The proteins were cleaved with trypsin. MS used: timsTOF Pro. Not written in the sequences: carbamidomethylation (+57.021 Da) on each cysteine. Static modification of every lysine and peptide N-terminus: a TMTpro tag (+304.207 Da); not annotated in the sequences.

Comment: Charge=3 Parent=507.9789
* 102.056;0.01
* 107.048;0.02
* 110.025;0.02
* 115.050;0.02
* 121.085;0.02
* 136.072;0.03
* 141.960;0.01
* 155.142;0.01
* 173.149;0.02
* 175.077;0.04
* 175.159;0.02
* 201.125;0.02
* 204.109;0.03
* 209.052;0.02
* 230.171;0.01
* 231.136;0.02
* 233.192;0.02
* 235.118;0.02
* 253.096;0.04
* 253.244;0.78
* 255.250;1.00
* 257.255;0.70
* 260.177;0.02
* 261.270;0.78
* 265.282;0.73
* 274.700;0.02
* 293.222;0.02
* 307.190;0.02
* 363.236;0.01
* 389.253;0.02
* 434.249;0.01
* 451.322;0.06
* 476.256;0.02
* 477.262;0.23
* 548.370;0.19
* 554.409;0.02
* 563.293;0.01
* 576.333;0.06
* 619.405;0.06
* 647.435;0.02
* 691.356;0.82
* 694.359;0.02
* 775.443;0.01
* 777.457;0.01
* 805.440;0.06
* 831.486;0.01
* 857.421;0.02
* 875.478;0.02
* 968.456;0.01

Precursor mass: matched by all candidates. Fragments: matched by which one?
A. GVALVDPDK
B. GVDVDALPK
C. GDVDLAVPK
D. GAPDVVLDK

Candidate C: GDVDLAVPK. The number of matched b and y ions is 1 for A, 3 for B, 7 for C and 1 for D.

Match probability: 0.98
Peak labels: 691.36: b4, 477.26: b2, 548.37: y2, 451.32: y1, 576.33: b3, 875.48: b6, 647.44: y3